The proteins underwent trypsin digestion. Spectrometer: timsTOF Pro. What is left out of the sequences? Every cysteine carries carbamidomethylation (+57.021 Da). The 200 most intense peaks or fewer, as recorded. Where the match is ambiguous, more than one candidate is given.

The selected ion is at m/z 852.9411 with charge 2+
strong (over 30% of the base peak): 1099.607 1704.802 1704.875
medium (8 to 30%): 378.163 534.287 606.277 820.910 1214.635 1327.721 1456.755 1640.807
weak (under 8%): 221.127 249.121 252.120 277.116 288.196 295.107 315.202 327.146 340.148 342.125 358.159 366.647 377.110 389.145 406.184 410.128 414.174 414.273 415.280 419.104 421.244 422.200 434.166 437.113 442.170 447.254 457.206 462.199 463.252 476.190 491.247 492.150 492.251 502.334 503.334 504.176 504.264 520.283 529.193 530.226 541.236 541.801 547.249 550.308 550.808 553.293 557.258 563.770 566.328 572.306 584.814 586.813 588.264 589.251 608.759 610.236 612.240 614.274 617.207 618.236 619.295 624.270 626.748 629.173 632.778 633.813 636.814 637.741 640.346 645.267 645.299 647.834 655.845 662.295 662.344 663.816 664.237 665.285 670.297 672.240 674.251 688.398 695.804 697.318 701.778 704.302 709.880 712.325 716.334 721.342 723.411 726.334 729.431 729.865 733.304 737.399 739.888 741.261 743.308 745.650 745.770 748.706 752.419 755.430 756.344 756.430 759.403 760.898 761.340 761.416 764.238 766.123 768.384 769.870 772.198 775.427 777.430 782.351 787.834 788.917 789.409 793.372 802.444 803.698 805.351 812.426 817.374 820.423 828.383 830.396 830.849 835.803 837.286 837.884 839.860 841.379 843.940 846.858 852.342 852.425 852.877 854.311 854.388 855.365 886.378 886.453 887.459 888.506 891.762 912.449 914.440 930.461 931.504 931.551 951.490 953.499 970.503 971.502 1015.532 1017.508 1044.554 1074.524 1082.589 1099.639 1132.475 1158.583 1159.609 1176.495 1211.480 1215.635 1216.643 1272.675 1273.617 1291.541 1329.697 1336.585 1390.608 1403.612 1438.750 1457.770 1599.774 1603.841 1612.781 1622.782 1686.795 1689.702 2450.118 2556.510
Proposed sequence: TFEIDPNLLQSDGKK
Match confidence: 99%
Modified residues: none; Theoretical neutral mass: 1703.8730 Da; Explained intensity: 45%; Bond coverage: 10 of 14; Measured neutral mass: 1703.868 Da
Fragment assignments: [(221.127, "a2"), (249.121, "b2"), (315.202, "y3-NH3"), (340.148, "int EID-H2O"), (358.159, "int EID"), (378.163, "b3"), (447.254, "y4"), (463.252, "a4"), (491.247, "b4"), (492.251, "b4 iso1"), (534.287, "y5"), (541.801, "y10-NH3(2+)"), (550.308, "y10(2+)"), (550.808, "y10(2+) iso1"), (566.328, "int PNLLQ"), (588.264, "b5-H2O"), (606.277, "b5"), (655.845, "y12-NH3(2+)"), (662.344, "y6"), (775.427, "y7"), (817.374, "b7"), (843.940, "p-H2O(2+)"), (888.506, "y8"), (912.449, "b8-H2O"), (930.461, "b8"), (1082.589, "y10-NH3"), (1099.607, "y10"), (1214.635, "y11"), (1215.635, "y11 iso1"), (1216.643, "y11 iso2"), (1327.721, "y12"), (1438.750, "y13-H2O"), (1456.755, "y13"), (1457.770, "y13 iso1"), (1603.841, "y14"), (1704.875, "p")]